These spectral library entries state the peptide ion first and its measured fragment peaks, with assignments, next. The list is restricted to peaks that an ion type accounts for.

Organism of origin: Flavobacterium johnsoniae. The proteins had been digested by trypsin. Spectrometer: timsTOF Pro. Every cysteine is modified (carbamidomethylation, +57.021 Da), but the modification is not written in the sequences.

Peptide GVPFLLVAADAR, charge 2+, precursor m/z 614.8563
246.153 14 "y2"
326.244 5 "int LLV"
358.204 13 "y7++"
361.182 10 "y3"
432.220 30 "y4"
471.295 11 "int PFLL"
486.232 6 "y5-NH3"
503.258 50 "y5"
514.305 4 "b5"
536.817 20 "y10++"
584.324 3 "y6-H2O"
602.329 81 "y6"
715.407 100 "y7"
797.490 5 "b8"
828.499 83 "y8"
975.564 36 "y9"
1072.604 4 "y10"
Certainty: high, 99%

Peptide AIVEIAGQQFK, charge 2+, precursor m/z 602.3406
229.117 14 "int VE"
257.122 7 "int QQ"
284.196 7 "b3"
342.199 8 "int IVE"
413.237 11 "b4"
422.240 14 "y3"
510.283 6 "y9++"
550.293 9 "y4"
590.291 4 "y5-NH3"
607.319 76 "y5"
661.329 12 "y6-NH3"
678.352 100 "y6"
791.436 95 "y7"
902.476 11 "y8-H2O"
920.476 15 "y8"
1019.546 25 "y9"
Certainty: high, 99%